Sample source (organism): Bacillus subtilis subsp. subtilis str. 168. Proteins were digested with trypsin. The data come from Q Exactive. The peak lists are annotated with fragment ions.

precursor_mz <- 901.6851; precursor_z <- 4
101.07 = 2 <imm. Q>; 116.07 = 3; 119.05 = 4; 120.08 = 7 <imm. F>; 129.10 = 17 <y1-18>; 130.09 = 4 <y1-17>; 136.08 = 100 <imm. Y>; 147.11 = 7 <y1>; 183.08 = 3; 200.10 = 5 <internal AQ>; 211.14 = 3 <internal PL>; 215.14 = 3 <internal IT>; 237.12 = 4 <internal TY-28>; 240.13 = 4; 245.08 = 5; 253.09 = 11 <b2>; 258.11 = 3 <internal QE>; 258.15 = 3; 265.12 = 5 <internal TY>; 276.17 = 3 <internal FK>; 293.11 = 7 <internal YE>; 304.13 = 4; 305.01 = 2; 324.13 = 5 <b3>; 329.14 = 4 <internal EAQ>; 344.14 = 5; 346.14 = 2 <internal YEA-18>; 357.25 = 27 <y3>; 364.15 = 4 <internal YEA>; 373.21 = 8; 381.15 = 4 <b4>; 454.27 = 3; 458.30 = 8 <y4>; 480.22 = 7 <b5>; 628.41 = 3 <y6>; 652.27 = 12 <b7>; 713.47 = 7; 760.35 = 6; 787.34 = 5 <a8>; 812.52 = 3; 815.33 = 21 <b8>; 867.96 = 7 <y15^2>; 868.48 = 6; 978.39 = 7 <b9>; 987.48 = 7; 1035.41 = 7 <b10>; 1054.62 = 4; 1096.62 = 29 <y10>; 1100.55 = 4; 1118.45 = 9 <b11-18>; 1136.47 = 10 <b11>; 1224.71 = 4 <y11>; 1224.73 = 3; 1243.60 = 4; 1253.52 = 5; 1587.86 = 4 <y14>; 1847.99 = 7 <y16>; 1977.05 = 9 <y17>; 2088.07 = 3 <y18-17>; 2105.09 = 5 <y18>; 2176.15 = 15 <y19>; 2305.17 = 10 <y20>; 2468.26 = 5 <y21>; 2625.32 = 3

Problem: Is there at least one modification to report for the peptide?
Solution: No modification to report.

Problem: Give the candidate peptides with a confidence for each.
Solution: {"DHAGVGDYYGTYEAQELFDTFKPEELGITPLK": "99%"}

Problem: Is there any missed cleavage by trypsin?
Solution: No missed sites.

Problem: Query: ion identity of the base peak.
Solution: Ion: imm. Y. m/z: 136.08. Corresponds to the immonium ion of tyrosine.

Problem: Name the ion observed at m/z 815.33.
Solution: The ion at m/z 815.33 is b8, corresponding to the first 8 residues (DHAGVGDY), charge 1+.

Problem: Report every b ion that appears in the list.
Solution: b2, b3, b4, b5, b7, b8, b9, b10 and b11.